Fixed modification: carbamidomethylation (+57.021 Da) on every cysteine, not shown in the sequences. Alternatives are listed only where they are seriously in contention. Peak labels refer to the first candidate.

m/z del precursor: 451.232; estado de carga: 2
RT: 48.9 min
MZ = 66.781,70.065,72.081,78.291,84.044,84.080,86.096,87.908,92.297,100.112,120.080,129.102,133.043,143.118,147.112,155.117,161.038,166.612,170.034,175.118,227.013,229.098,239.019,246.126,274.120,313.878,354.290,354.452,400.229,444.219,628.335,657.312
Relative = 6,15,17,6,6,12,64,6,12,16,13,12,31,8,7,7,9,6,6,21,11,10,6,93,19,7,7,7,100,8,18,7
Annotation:
175.118 → y1
400.229 → y3
628.335 → y5
274.120 → b2
133.043 → a1
246.126 → a2
70.065 → immonium P
84.044 → immonium Q-17
86.096 → immonium L/I
Best match: CLLDPQR (25%)
Neutral mass: 900.449 Da

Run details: The specimen is from Mus musculus. The sample: strain: C57BL/6J. The protein sample was treated with trypsin for digestion. Tandem mass spectra were obtained on Q Exactive.